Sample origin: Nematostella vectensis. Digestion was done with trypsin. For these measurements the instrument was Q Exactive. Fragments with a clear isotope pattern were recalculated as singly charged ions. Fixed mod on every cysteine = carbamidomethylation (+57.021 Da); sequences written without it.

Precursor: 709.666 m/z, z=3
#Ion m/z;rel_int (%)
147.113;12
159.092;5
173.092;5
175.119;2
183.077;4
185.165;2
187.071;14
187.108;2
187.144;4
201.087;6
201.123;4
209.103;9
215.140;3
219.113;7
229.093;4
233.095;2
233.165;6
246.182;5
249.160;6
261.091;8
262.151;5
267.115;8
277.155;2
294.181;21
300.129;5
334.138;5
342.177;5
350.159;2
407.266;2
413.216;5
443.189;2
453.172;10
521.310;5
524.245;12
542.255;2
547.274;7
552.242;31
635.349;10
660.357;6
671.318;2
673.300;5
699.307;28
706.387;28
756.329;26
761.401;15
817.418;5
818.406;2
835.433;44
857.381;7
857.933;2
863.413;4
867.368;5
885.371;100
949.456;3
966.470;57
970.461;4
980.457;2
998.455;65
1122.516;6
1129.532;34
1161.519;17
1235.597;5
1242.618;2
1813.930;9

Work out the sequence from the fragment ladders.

Precursor neutral mass is 2125.976 Da (m/z 709.666, charge state 3+).

Series: y; read from: C-terminus; start: water plus a proton (19.018):
y1 147.113: +128.095 = K
y2 294.181: +147.068 = F
y3 407.266: +113.085 = L/I
y4 521.310: +114.044 = N
y5 635.349: +114.039 = N
y6 706.387: +71.038 = A
y7 835.433: +129.046 = E
y8 966.470: +131.037 = M
y9 1129.532: +163.062 = Y
y10 1242.618: +113.086 = L/I
The whole peptide (MH+) lies 884.37 above the last y ion, matching residues left unassigned

We read the b series from the N-terminus, starting from a proton (1.007):
b2 209.103: +208.096 = a gap (could be A + H, in either order)
b4 453.172: +244.069 = a gap (could be D + E, or M(+15.99) + P, in either order)
b5 552.242: +99.070 = V
b6 699.307: +147.065 = F
b7 756.329: +57.022 = G
b8 885.371: +129.042 = E
b9 998.455: +113.084 = L/I
b10 1161.519: +163.064 = Y

The steps fix <208.096><244.069>VFGELYMEANNLFK, where a mass stands for residues that they leave open. Any L could be I.

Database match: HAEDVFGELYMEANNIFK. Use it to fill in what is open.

HA weighs 208.096, for the gap of 208.096.
ED weighs 244.070, for the gap of 244.069.
The peptide's calculated mass is 2125.978 Da.

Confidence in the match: 0.99
Ions assigned:
| m/z | ion |
|---|---|
| 147.11 | y1 |
| 173.09 | internal AE-CO |
| 183.08 | internal AE-H2O |
| 187.07 | internal GE |
| 201.09 | internal AE |
| 209.10 | b2 |
| 229.09 | internal NN |
| 233.10 | internal ME-CO |
| 261.09 | internal ME |
| 277.16 | y2-NH3 |
| 294.18 | y2 |
| 300.13 | internal ANN |
| 334.14 | internal FGE |
| 342.18 | internal NNI |
| 350.16 | b6^2+ |
| 407.27 | y3 |
| 413.22 | internal ANNI |
| 443.19 | b8^2+ |
| 453.17 | b4 |
| 521.31 | y4 |
| 524.25 | a5 |
| 552.24 | b5 |
| 635.35 | y5 |
| 671.32 | a6 |
| 699.31 | b6 |
| 706.39 | y6 |
| 756.33 | b7 |
| 817.42 | y7-H2O |
| 818.41 | y7-NH3 |
| 835.43 | y7 |
| 857.38 | a8 |
| 867.37 | b8-H2O |
| 885.37 | b8 |
| 966.47 | y8 |
| 970.46 | a9 |
| 998.46 | b9 |
| 1129.53 | y9 |
| 1161.52 | b10 |
| 1242.62 | y10 |